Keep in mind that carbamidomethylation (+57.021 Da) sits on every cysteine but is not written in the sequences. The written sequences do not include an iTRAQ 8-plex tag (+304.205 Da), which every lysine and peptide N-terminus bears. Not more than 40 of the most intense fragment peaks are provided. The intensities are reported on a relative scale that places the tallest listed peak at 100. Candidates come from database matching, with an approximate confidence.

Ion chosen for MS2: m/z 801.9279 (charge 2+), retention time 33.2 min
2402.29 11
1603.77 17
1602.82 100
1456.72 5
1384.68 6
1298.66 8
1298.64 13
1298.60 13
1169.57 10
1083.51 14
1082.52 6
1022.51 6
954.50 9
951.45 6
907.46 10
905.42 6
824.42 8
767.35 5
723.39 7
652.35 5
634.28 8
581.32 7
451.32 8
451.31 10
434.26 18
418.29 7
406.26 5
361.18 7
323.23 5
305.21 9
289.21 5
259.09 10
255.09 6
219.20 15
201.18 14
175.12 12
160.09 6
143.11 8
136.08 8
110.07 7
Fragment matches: 406.26 is a1, 581.32 is b2, 652.35 is b3, 723.39 is b4, 767.35 is y7, 1022.51 is y10, 1169.57 is y11, 1602.82 is p
First choice: EFAAIMATGTMR, probability 90%
Formula: C62[13C]7H115N18[15N]O20S2; Monoisotopic mass: 1601.8212 Da; Precursor error: +12.5 ppm; Share of listed intensity explained: 33%

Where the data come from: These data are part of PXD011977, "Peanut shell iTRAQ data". Sampled organism(s): Arachis hypogaea. Conditions of this sample: run type: fraction series; material: shell; extract: high-pH reversed-phase peptide fraction; itraq channels: mixed treatment conditions. Proteins were proteolysed with trypsin. Instrument | TripleTOF 5600.